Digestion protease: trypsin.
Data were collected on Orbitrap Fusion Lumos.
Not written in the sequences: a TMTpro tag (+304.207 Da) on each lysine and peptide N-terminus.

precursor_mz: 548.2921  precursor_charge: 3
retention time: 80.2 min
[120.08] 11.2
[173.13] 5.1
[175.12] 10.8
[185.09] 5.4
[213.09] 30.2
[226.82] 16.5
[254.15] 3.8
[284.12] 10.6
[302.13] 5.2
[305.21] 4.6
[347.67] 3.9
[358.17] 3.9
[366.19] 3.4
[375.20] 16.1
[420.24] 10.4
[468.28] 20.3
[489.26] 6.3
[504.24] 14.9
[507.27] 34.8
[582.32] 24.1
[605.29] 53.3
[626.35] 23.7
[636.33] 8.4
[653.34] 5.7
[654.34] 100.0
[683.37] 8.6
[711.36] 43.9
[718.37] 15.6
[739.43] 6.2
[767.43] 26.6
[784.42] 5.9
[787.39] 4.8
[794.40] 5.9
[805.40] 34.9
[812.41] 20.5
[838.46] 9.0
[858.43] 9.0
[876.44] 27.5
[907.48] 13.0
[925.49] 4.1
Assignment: DSFLASLTEAER, high, 99%
Mods: only the fixed ones; Calculated monoisotopic mass: 1641.8535 Da; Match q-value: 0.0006; Measured neutral mass: 1641.854 Da; Residues the ladder does not order: A10-E11
Peaks accounted for: 175.12: y1, 375.20: y3, 504.24: y4, 605.29: y5, 718.37: y6, 805.40: y7, 876.44: y8, 420.24: b1, 507.27: b2, 654.34: b3, 767.43: b4, 838.46: b5, 925.49: b6, 358.17: y3-NH3, 787.39: y7-H2O, 858.43: y8-H2O, 489.26: b2-H2O, 636.33: b3-H2O, 907.48: b6-H2O, 626.35: a3, 739.43: a4, 284.12: int TEA-H2O, 302.13: int TEA, 120.08: Imm-F, 305.21: cleaved tag